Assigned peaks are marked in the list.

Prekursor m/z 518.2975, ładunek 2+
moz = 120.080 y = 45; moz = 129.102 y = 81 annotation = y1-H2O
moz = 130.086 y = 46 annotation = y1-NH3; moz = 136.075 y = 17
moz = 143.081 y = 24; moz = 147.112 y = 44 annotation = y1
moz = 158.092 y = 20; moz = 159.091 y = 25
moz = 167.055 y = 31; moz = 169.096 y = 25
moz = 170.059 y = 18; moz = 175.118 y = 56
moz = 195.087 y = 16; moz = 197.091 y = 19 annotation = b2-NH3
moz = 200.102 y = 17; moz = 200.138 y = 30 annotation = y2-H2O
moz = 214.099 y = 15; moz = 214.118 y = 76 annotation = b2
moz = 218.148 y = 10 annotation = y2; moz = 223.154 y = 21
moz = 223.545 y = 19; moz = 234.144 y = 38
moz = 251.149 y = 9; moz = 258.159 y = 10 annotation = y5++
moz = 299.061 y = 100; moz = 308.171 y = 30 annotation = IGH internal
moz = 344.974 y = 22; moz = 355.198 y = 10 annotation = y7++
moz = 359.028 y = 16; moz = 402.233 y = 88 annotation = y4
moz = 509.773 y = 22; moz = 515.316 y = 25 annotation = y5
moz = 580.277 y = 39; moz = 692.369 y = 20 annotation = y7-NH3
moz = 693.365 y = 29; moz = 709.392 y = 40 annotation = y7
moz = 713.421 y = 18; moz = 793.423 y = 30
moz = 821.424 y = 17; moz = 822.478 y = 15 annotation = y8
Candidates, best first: {"VNIGHLPSAK": 0.99}
Modifications: none; Molecular formula: C46H78N14O13; Monoisotopic mass: 1034.5873 Da; Precursor error: -6.6 ppm; Matched intensity: 44%; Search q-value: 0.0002; Protein: ZZ-type zinc finger-containing protein 3 (Zzz3, Q6KAQ7); Location: 468-477; Protein's organism: Mus musculus; Stretches of unproven order: V1-N2, G4-H5, P7-S8

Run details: Sample species: Mus musculus. Conditions of this sample: material: male germ cells; fraction: fraction 4. Digested with trypsin. Which instrument and fragmentation? Q Exactive HF and HCD.